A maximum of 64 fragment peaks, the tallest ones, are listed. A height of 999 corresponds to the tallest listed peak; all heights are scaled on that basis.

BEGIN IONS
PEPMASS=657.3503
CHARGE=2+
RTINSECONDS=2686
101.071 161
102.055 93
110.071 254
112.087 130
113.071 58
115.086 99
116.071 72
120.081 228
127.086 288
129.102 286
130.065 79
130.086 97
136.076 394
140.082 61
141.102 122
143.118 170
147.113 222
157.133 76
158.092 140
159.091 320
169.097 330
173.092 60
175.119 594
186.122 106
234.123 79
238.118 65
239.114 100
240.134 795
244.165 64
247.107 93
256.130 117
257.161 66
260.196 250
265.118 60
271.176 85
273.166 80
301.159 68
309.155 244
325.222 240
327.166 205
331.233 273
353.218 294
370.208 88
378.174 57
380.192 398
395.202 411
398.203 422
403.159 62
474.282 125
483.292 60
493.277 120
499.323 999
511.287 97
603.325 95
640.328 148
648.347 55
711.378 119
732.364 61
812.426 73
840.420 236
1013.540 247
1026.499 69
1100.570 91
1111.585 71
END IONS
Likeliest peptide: [Carbamidomethyl]-RSPAIEEWLR [probable, 85%]; other [outside chance, 15%]
Mods: carbamidomethylation on the N-terminus | Chemical formula: C58H92N18O17 | Precursor mass error: -2.1 ppm | Bonds covered: 7 of 9 | Protein: Glutaredoxin 2 (grxB, P0AC61) | Order taken from the database: P3-I5
Peak annotations: y1 at 175.119, immonium W at 159.091, y8 at 1013.540, b7 at 840.420, y1-17 at 158.092, immonium R-17 at 112.087, y3 at 474.282, b6 at 711.378, internal SPA at 256.130, y4 at 603.325, immonium E at 102.055, y9 at 1100.570, y2-17 at 271.176, a2 at 273.166, a7 at 812.426, b8 at 1026.499, b2 at 301.159, internal SPA-18 at 238.118, y5 at 732.364, prec-18^2 at 648.347

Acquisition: Sample origin: Escherichia coli. Proteins were proteolysed with trypsin. Instrument: Q Exactive (fragmentation by HCD).